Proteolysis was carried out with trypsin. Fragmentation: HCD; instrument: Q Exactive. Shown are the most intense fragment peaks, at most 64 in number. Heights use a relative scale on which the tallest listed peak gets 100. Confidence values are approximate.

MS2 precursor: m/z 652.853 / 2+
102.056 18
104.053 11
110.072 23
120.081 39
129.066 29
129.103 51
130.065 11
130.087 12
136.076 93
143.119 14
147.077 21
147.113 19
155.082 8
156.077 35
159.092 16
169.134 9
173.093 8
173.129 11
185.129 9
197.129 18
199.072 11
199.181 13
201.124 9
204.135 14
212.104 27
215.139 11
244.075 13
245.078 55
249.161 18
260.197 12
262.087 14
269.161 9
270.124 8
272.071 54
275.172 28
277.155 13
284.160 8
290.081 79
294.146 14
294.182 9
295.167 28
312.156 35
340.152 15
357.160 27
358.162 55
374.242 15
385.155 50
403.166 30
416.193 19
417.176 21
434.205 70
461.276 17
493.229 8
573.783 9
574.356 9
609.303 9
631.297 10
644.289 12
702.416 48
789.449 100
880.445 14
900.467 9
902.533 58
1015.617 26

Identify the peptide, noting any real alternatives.
1. EC[Carbamidomethyl]ILSGALSVAGK: very strong, 99%

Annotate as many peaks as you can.
147.113 [y1] | 204.135 [y2] | 275.172 [y3] | 374.242 [y4] | 461.276 [y5] | 574.356 [y6] | 702.416 [y8] | 789.449 [y9] | 902.533 [y10] | 1015.617 [y11] | 290.081 [b2] | 403.166 [b3] | 129.103 [y1-H2O] | 130.087 [y1-NH3] | 272.071 [b2-H2O] | 385.155 [b3-H2O] | 102.056 [a1] | 262.087 [a2]